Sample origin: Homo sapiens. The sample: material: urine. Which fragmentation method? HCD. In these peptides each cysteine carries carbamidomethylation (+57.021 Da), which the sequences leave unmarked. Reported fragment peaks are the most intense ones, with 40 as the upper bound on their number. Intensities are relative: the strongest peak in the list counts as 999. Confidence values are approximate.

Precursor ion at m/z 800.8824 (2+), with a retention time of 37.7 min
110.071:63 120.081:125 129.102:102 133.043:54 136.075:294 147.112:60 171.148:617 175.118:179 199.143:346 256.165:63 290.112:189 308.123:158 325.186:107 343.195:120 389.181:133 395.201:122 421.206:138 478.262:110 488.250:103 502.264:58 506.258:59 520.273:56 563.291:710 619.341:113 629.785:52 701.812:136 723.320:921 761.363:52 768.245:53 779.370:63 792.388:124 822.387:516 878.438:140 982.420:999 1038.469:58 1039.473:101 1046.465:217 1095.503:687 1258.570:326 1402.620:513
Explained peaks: {"y1 +R": 175.12, "y3 +GY": 395.20, "y5 +PA": 563.29, "y6 +C": 723.32, "y7 +V": 822.39, "y8 +C": 982.42, "y9 +L": 1095.50, "y10 +Y": 1258.57, "y10++": 629.79, "y12 +GS": 1402.62, "y12++": 701.81, "b2 +VV": 199.14, "b3 +G": 256.17, "b4 +S": 343.20, "b5 +Y": 506.26, "b6 +L": 619.34, "b7 +C": 779.37, "b8 +V": 878.44, "b9 +C": 1038.47, "b4-H2O": 325.19, "b5-H2O": 488.25, "b7-H2O": 761.36, "a2": 171.15, "a5": 478.26, "internal GSY-H2O": 290.11, "internal GSY": 308.12, "internal PAGY": 389.18, "internal GSYL": 421.21, "imm. C(cam)": 133.04, "imm. Y": 136.08}
Proposed sequence: VVGSYLCVCPAGYR
Assignment confidence: 0.99
Modifications: only the fixed ones | Calculated monoisotopic mass: 1599.7538 Da | Precursor error: -2.2 ppm | Intensity explained: 89% | Bond coverage: 10 of 13 | Measured neutral mass: 1599.750 Da | Order not shown by the fragments: P10-A11, G12-Y13